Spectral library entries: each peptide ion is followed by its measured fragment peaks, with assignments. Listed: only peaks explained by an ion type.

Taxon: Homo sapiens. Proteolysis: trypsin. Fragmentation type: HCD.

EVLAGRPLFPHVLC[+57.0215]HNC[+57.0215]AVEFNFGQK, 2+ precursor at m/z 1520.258
1511.7421,100 [prec-NH3^2+]
1281.1307,43 [b22^2+]
1511.2440,42 [prec-H2O^2+]
983.5638,37 [b9]
740.3705,35 [y6]
869.4112,29 [y7]
1150.5715,28 [b20^2+]
1429.8257,28 [b13]
1316.7504,28 [b12]
626.3599,27 [b6]
1447.2050,27 [b25^2+]
1036.5193,23 [b18^2+]
955.5680,23 [a9]
1726.9039,22 [b15]
1354.6586,21 [b23^2+]
1288.7473,21 [a12]
479.2612,20 [y4]
593.3036,20 [y5]
1383.1761,18 [b24^2+]
1698.9187,18 [a15]
1401.8402,17 [a13]
1086.0596,17 [b19^2+]
1217.6840,17 [b11]
1723.7462,16 [y14]
1224.0950,16 [b21^2+]
1840.9385,15 [b16]
1313.5831,15 [y11]
968.4824,14 [y8]
1340.6578,13 [y23-H2O^2+]
1000.9927,13 [b17^2+]
836.4965,13 [b8]
1039.5122,12 [y9]
1438.1863,12 [b25-H2O^2+]
332.1912,11 [y3]
1589.8477,11 [b14]
1022.5144,11 [y9-NH3]
1199.5403,10 [y10]
1314.1355,10 [y22^2+]
920.9824,9 [b16^2+]
1455.7155,9 [y25^2+]
1610.6694,9 [y13]
1450.6440,9 [y12]
851.3969,8 [y7-H2O]
808.5024,7 [a8]
1812.9504,7 [a16]
1215.6108,6 [b21-NH3^2+]
Probability: 0.99